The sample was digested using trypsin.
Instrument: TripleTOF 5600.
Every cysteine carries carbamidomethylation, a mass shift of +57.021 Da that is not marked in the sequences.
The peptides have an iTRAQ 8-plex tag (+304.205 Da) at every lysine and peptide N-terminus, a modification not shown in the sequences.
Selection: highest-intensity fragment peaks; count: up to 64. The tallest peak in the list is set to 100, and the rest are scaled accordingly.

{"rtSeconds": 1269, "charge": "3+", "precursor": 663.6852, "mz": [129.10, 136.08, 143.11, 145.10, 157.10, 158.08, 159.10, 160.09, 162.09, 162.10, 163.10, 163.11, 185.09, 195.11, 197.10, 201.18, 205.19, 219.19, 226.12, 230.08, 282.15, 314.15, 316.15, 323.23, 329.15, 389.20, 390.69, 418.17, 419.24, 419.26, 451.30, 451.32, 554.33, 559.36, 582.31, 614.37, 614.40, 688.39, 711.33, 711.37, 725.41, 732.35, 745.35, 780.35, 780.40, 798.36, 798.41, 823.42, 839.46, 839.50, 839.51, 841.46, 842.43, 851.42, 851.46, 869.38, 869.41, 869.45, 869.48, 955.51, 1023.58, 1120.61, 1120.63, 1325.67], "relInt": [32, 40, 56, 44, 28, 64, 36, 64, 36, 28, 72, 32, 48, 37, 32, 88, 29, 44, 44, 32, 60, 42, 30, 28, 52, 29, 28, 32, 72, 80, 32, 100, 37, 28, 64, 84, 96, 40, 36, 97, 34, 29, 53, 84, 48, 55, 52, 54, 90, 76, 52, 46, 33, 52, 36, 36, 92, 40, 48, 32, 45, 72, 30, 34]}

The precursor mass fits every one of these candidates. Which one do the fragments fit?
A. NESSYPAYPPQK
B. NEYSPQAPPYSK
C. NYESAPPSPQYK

NYESAPPSPQYK (C).

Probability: 0.99
Fragment assignments:
mz,ion
136.08,immonium Y
419.26,b1
451.32,y1
554.33,a2
614.40,y2
711.37,b3
725.41,y3-NH3
798.41,b4
839.50,y4
851.42,b5-H2O
869.45,b5
1023.58,y6
1120.63,y7